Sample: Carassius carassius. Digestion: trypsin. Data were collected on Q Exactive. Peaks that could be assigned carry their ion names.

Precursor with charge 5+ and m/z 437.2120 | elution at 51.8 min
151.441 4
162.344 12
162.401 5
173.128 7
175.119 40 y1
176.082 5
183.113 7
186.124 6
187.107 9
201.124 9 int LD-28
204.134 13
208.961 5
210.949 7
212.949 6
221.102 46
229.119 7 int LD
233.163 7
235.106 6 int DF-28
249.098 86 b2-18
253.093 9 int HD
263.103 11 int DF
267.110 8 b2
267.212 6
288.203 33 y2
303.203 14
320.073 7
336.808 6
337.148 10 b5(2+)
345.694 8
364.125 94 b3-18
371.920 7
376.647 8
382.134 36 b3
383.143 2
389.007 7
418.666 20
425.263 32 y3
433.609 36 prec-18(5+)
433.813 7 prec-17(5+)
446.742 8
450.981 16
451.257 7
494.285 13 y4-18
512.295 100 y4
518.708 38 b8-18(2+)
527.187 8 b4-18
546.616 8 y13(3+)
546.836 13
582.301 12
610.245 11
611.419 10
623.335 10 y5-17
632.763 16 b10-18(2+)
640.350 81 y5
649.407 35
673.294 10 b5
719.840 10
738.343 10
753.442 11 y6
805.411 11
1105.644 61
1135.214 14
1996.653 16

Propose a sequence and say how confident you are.
#1 EHDYKDEHLDFIQSHIR (prob. 99%)